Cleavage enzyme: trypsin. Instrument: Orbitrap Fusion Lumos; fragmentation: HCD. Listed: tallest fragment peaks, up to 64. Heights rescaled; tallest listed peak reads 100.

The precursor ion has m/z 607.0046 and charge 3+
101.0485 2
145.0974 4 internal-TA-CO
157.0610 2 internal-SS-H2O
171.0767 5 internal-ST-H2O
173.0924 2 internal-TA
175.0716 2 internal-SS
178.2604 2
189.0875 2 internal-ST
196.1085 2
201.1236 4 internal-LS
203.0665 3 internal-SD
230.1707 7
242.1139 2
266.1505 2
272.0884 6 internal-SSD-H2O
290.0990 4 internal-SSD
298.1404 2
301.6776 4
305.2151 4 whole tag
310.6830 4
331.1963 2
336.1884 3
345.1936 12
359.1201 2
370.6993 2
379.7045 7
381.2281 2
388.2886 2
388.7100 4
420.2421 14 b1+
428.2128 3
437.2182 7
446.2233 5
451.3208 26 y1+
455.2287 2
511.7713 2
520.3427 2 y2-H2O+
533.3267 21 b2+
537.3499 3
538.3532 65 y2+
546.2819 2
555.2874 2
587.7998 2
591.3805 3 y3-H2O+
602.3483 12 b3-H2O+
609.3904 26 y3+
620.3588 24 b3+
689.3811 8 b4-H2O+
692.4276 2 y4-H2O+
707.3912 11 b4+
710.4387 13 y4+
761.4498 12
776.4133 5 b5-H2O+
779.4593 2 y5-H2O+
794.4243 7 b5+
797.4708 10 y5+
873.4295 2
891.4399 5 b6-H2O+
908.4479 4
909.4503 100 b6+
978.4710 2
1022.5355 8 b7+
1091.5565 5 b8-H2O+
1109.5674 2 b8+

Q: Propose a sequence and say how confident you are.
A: [TMTpro]-DLSSSDLSTASK[TMTpro], probability 0.99

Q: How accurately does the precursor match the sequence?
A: Referenced to the computed m/z of 607.0029, the error is +2.9 ppm.

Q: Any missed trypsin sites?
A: No.

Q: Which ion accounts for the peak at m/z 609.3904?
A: The identity of the m/z 609.3904 peak is y3+: the last 3 residues (ASK), charge 1+.

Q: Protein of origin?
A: Pregnancy zone protein (Pzp, Q61838), residues 1240 to 1251.